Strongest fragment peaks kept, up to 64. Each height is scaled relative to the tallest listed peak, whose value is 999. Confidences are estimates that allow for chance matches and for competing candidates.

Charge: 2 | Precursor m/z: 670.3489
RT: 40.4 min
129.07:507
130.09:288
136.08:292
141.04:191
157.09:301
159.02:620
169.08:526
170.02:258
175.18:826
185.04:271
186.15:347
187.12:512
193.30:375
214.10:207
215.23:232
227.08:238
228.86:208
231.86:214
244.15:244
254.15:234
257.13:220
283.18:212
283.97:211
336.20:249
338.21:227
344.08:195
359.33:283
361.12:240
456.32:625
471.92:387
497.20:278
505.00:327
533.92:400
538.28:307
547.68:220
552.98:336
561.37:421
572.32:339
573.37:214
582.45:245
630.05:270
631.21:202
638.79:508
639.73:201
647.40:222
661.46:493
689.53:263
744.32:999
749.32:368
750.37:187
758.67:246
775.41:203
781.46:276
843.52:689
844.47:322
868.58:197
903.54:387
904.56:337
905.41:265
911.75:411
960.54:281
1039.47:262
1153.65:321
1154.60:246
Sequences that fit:
1. WGGPVVTAPHYR (near certain, 99%)
Mods: none
Molecular formula: C63H90N18O15
Monoisotopic mass: 1338.6833 Da
Matched intensity: 31%
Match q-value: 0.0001
Taxon: Mycolicibacterium smegmatis
Residues the ladder does not order: T7-A8, P9-H10
Annotation:
175.18,y1
338.21,y2
572.32,y4
744.32,y6
843.52,y7
471.92,y8++
1039.47,y9
1153.65,y11
244.15,b2
497.20,b5
157.09,y1-H2O
283.18,b3-H2O
661.46,p-H2O++
136.08,immonium Y
844.47,y7 isotope
1154.60,y11 isotope

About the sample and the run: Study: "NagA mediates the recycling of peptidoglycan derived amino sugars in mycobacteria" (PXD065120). Derived from Mycolicibacterium smegmatis. Whole-cell proteomics of Mycobacterium smegmatis wild type and a nagA deletion mutant grown in 7H9 medium to mid-exponential phase. The study asks how loss of the GlcNAc-6-P deacetylase NagA changes cell wall related protein abundance. Conditions of this sample: material: whole cells; medium: Middlebrook 7H9; time: mid-exponential phase (OD600 0.8); genotype: nagA deletion mutant. Enzymatic digestion was performed using trypsin. Instrument = Orbitrap Fusion. Low-resolution MS/MS; allow 0.5 m/z on fragment masses.